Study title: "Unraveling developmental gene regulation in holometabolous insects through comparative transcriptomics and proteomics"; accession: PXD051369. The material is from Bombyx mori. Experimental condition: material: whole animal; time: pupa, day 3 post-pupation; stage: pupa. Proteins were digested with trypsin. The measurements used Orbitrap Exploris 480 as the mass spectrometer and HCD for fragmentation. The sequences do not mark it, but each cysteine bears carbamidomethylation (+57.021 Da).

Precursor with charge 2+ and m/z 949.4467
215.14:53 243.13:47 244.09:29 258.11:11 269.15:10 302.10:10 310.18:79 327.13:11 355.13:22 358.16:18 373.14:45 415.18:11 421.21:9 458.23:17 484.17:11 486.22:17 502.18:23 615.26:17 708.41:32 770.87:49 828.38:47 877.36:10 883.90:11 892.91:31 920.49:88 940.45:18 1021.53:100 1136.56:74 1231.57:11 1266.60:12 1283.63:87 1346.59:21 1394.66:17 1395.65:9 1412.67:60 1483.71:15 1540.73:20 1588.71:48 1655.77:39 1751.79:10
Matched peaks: {"310.18": "y2+", "708.41": "y5+", "920.49": "y7+", "1021.53": "y8+", "1136.56": "y9+", "1283.63": "y10+", "1412.67": "y11+", "1483.71": "y12+", "1540.73": "y13+", "770.87": "y13++", "1655.77": "y14+", "828.38": "y14++", "892.91": "y15++", "243.13": "b2+", "358.16": "b3+", "415.18": "b4+", "486.22": "b5+", "615.26": "b6+", "877.36": "b8+", "1346.59": "b12+", "1588.71": "b14+", "1751.79": "b15+", "421.21": "y3-H2O+", "1266.60": "y10-NH3+", "1394.66": "y11-H2O+", "1395.65": "y11-NH3+", "883.90": "y15-H2O++", "215.14": "a2+", "458.23": "a5+", "940.45": "prec-H2O++", "244.09": "internal-DGA", "258.11": "internal-GAE", "302.10": "internal-EDG", "373.14": "internal-EDGA"}
Sequence: IEDGAEFDTPDRLEYK (near certain, 99%)
Theoretical neutral mass: 1896.8741 Da
Mass error: +2.5 ppm
Backbone bonds with an ion: 13 of 15
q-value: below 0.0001
From protein: Farnesoic acid O-methyl transferase domain-containing protein (A0A8R2ALF6)